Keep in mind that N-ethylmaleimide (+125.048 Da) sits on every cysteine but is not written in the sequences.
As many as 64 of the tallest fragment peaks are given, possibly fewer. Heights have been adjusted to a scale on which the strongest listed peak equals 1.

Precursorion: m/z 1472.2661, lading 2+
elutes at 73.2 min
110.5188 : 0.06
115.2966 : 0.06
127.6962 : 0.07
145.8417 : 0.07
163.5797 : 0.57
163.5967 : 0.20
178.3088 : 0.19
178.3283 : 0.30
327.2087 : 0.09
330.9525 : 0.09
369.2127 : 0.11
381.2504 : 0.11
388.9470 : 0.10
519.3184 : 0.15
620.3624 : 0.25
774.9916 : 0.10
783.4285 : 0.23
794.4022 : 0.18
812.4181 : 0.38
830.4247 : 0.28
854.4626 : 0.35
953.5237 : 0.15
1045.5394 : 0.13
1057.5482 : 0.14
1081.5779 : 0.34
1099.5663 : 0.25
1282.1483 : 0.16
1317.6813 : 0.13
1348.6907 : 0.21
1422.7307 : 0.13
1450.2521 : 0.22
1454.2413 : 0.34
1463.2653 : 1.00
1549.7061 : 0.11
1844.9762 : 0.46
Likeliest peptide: VPLASSSSTPATPSHETLVQVAYTSLATK
Reliability: 0.90
Elemental formula: C129H211N33O45 | Monoisotopic mass: 2942.5237 Da | Explained intensity: 64% | Backbone bonds with an ion: 12 of 28 | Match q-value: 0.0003 | Order taken from the database: P2-L3, S5-T9, P10-T12, P13-V19, S25-A27, T28-K29
Fragment assignments: parent-H2O++ (1463.2653) | y17+ (1844.9762) | b9-H2O+ (812.4181) | y8+ (854.4626) | y10+ (1081.5779) | b9+ (830.4247) | b12+ (1099.5663) | y6+ (620.3624) | y7+ (783.4285) | b27++ (1348.6907) | y25++ (1282.1483) | y9+ (953.5237) | y5+ (519.3184) | y20++ (1057.5482) | y28++ (1422.7307) | y26++ (1317.6813) | b21++ (1045.5394) | PLAS internal (369.2127) | b4+ (381.2504)

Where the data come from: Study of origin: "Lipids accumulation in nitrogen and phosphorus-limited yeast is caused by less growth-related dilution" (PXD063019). Organisms in this study: Yarrowia lipolytica and Rhodotorula toruloides. Sample details: strain: IFO0880; material: cells; method: label-free data-dependent acquisition, Orbitrap Fusion Lumos. Digestion enzyme: trypsin. Ion dissociation was performed by HCD.